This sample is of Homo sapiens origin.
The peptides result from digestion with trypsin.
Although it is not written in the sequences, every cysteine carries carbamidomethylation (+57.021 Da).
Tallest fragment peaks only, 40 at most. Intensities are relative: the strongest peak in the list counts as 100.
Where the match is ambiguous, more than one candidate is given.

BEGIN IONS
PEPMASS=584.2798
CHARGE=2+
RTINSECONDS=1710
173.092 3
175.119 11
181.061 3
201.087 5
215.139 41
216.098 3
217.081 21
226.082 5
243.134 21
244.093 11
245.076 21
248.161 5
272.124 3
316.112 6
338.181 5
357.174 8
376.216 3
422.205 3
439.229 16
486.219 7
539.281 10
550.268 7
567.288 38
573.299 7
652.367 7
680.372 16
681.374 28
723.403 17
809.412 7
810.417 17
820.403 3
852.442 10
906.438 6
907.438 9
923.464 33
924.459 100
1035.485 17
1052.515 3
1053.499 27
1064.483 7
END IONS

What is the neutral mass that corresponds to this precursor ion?
1166.545 Da, obtained as 2 × (m/z − 1.00728).

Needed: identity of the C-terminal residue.
The residue is lysine (K).

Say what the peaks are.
{"923.464": "y(8)", "217.081": "a(2)", "245.076": "b(2)", "723.403": "y(6)", "1035.485": "y(9)-NH3", "852.442": "y(7)", "539.281": "y(4)", "652.367": "y(5)", "316.112": "b(3)", "906.438": "y(8)-NH3", "248.161": "y(2)", "376.216": "y(3)", "272.124": "internal AEA", "1052.515": "y(9)"}

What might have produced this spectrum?
DEAEALYQTK (confident, 99%)